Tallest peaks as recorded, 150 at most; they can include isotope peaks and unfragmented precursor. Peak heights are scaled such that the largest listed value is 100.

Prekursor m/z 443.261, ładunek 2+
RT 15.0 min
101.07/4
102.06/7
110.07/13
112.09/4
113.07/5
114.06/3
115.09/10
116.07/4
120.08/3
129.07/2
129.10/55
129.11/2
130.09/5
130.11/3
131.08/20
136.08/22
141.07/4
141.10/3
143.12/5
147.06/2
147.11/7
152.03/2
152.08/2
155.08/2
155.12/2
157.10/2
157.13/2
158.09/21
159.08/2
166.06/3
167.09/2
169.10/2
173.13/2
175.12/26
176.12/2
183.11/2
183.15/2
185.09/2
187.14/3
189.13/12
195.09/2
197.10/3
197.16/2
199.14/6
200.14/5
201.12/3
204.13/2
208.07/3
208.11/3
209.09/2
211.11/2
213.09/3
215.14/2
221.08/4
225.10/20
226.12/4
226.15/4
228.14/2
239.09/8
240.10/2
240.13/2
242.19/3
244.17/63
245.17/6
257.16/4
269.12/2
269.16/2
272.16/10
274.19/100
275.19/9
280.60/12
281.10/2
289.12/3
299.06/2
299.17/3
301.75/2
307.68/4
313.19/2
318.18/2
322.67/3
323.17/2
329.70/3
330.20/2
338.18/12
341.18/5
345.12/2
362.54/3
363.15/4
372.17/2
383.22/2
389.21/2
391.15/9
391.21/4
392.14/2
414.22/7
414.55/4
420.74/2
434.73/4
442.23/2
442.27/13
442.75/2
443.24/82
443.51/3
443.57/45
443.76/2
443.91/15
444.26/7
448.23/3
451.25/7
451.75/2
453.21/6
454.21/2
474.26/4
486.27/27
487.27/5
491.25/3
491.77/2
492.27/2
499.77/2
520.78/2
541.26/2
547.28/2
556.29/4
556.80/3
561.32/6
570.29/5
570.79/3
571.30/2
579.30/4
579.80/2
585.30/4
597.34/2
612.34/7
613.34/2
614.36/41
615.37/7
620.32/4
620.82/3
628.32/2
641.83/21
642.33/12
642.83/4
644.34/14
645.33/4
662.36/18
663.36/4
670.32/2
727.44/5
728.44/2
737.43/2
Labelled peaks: 112.09 is R-NH3 immonium, 129.11 is R immonium, 131.08 is a1, 158.09 is y1-NH3, 159.08 is b1, 175.12 is y1, 176.12 is y1 M+1, 185.09 is internal-PD-CO, 213.09 is internal-PD, 226.15 is internal-KP, 242.19 is internal-IK, 244.17 is a2, 245.17 is a2 M+1, 257.16 is y2-NH3, 272.16 is b2, 274.19 is y2, 275.19 is y2 M+1, 299.17 is y5-NH3++, 307.68 is y5++, 341.18 is internal-KPD, 389.21 is y3, 486.27 is y4, 487.27 is y4 M+1, 597.34 is y5-NH3, 612.34 is b5, 613.34 is b5 M+1, 614.36 is y5, 615.37 is y5 M+1, 727.44 is y6, 728.44 is y6 M+1
Potential peptides:
  [Carbamidomethyl]-TIKPDVR - 75%
Neutral mass: 884.507 Da

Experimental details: Cleaved with trypsin. What were the spectra measured on? Q Exactive HF-X.